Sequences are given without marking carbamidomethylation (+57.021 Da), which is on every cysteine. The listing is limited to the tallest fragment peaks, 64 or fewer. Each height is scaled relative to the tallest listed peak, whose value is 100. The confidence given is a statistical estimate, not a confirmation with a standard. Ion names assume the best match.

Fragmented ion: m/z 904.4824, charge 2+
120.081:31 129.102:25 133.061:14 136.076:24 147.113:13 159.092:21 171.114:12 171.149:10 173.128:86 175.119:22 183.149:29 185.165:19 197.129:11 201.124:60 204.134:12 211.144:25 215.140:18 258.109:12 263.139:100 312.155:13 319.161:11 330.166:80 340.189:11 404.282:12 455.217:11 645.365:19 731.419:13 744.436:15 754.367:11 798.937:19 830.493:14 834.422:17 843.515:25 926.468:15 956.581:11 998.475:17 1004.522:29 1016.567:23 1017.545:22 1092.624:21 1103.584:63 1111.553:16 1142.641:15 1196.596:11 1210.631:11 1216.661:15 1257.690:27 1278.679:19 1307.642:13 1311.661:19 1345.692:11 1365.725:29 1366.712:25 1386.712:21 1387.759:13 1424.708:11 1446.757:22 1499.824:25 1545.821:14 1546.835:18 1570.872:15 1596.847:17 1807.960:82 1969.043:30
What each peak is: [(120.081, "imm. F"), (173.128, "a2"), (201.124, "b2"), (263.139, "y2"), (312.155, "b3-H2O"), (330.166, "b3"), (1092.624, "y11"), (1210.631, "b13"), (1278.679, "y13"), (1365.725, "y14"), (1446.757, "b15"), (1545.821, "b16"), (1546.835, "b16+i"), (1807.960, "precursor")]
Likeliest peptide: TVEISGEGGPLGIHVVPF - 0.90
Mods: none
Elemental formula: C83H130N20O25
Error: -0.7 ppm
Share of listed intensity explained: 39%
Source protein: Partitioning defective 3 homolog B (PARD3B, Q8TEW8)
Species: Homo sapiens
Neutral mass: 1806.950 Da
Specificity: one end was not made by the enzyme

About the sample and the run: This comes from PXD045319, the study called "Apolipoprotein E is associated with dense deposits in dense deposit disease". The sample was obtained from Homo sapiens. Recorded for this sample: material: laser-microdissected glomeruli (FFPE kidney biopsy). enzyme=trypsin.